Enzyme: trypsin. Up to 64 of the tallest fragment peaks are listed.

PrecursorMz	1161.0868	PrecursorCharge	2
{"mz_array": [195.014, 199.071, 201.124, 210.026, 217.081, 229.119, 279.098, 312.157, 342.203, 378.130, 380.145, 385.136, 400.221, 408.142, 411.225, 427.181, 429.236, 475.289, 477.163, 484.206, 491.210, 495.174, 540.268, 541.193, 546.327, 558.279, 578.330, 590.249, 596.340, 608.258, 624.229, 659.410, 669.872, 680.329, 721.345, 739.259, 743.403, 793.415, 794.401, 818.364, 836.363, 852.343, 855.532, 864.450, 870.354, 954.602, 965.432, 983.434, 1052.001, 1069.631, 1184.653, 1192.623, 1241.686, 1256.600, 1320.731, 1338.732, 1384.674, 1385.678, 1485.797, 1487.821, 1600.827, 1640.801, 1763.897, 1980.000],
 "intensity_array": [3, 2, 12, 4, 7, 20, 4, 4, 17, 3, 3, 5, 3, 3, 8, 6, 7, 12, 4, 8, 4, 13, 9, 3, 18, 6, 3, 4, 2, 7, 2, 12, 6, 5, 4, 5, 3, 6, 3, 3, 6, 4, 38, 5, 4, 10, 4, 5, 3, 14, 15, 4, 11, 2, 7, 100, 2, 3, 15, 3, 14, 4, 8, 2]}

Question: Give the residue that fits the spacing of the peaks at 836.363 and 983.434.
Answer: The difference is 147.071, which corresponds to phenylalanine (F), residue mass 147.068.

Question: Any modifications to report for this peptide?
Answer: None to report.

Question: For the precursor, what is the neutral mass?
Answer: Evaluating 2 × (m/z − 1.00728) gives 2320.159 Da.

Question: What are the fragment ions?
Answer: y5 475.289, y6 546.327, y7 659.410, y9 855.532, y10 954.602, y11 1069.631, y12 1184.653, y13 1241.686, y14 1338.732, y14 2+ 669.872, y15 1485.797, y15 2+ 743.403, y16 1600.827, y17 1763.897, b2 229.119, b3 342.203, b4 429.236, b5 558.279, b6 721.345, b7 836.363, b8 983.434, y14-H2O 1320.731, b4-H2O 411.225, b5-H2O 540.268, b7-H2O 818.364, b8-H2O 965.432, a2 201.124, SE-H2O internal 199.071, SE internal 217.081, YD internal 279.098, DVP internal 312.157, SEY internal 380.145, PGDD internal 385.136, EYD internal 408.142, DDVP internal 427.181, PGDDV internal 484.206, SEYD internal 495.174

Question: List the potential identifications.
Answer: DLLSEYDFPGDDVPVIAGSALK [firm, 99%]

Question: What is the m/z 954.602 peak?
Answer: m/z 954.602 is assigned as y10, that is, the last 10 residues (VPVIAGSALK), charge 1+.

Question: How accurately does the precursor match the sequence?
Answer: A theoretical m/z of 1161.0810 puts the error at +5.0 ppm.